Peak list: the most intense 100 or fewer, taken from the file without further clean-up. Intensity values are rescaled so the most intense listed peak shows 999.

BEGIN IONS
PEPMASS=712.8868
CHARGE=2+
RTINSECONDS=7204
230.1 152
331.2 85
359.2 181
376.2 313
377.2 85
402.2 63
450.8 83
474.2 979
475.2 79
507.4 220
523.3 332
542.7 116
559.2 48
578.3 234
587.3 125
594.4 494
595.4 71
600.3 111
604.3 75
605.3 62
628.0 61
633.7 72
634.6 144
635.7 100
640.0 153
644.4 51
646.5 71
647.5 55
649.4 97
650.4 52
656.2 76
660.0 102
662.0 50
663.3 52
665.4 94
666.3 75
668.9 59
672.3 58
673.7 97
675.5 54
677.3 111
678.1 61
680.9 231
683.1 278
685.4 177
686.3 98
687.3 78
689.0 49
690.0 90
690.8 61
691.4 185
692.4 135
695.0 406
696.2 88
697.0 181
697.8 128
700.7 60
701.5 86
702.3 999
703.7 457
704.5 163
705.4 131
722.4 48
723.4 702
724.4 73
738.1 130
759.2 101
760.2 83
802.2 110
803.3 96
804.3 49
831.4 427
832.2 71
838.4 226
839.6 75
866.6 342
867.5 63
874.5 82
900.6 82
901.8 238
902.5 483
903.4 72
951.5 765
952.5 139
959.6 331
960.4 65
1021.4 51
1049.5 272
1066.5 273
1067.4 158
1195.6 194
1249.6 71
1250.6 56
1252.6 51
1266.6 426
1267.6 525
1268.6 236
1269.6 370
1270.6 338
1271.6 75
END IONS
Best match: (+229.16)-EDLDEAFK(+229.16)
Confidence: 99%
Competing matches: nothing close
Modified residues: a TMT 6/10/11-plex tag on the N-terminus and a TMT 6/10/11-plex tag on K8 | Monoisotopic mass: 1423.7601 Da | Matched intensity: 45% | Cleavages seen: 7 of 7 | Protein: Tensin-1 (Tns1, E9Q0S6) | Organism: Mus musculus | Precursor neutral mass: 1423.759 Da | Order not fixed by the main ion series: none
Interpreted peaks: 331.2 is a1, 359.2 is b1, 376.2 is y1, 377.2 is y1 isotope, 474.2 is b2, 475.2 is b2 isotope, 523.3 is y2, 559.2 is a3, 587.3 is b3, 594.4 is y3, 595.4 is y3 isotope, 702.3 is b4, 703.7 is precursor-H2O^2+, 723.4 is y4, 724.4 is y4 isotope, 831.4 is b5, 832.2 is b5 isotope, 838.4 is y5, 902.5 is b6, 903.4 is b6 isotope, 951.5 is y6, 952.5 is y6 isotope, 1049.5 is b7, 1066.5 is y7, 1067.4 is y7 isotope

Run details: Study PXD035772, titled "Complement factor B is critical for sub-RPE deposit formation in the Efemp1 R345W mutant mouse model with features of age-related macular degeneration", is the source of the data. The sample derives from Mus musculus. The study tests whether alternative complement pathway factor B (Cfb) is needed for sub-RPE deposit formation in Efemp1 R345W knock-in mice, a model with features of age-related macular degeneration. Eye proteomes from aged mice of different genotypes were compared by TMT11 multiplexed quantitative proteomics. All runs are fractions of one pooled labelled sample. Proteins were cut into peptides with trypsin. Acquisition details: instrument Orbitrap Fusion Lumos, fragmentation CID. MS2 resolution: low (0.5 m/z tolerance).